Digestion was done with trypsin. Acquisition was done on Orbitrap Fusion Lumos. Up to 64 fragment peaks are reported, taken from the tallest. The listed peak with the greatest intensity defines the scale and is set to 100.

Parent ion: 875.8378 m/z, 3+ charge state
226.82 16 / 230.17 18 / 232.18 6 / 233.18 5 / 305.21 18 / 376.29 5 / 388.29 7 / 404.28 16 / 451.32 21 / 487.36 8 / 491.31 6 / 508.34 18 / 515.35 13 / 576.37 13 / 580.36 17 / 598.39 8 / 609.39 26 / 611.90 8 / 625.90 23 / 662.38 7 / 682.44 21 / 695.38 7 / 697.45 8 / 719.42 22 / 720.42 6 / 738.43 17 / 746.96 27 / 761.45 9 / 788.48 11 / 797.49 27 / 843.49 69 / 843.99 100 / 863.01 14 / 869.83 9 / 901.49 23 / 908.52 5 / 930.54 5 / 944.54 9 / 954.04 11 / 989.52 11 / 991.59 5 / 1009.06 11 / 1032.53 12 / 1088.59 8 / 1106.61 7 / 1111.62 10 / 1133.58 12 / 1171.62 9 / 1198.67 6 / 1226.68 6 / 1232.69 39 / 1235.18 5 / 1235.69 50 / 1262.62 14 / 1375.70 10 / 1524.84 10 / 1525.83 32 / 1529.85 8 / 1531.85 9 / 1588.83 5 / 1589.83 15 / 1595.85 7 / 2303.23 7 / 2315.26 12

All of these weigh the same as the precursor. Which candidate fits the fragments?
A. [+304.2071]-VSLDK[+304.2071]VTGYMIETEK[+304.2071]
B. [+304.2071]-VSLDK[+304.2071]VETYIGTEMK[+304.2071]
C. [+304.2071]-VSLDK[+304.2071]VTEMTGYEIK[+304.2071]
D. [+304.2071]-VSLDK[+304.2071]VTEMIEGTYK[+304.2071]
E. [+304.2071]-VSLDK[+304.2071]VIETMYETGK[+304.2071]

Best fit: E
The b and y ion matches total 11 for A, 9 for B, 9 for C, 11 for D and 22 for E.

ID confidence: near certain
Peak identities:
- 305.21: cleaved tag
- 376.29: a1+
- 404.28: b1+
- 451.32: y1+
- 491.31: b2+
- 508.34: y2+
- 576.37: b5++
- 609.39: y3+
- 625.90: b6++
- 682.44: b7++
- 719.42: b4+
- 720.42: y4-H2O+
- 738.43: y4+
- 746.96: b8++
- 788.48: b9-H2O++
- 797.49: b9++
- 863.01: b10++
- 869.83: precursor-H2O+++
- 901.49: y5+
- 944.54: b11++
- 954.04: y11++
- 1009.06: b12++
- 1032.53: y6+
- 1111.62: y14++
- 1133.58: y7+
- 1262.62: y8+
- 1375.70: y9+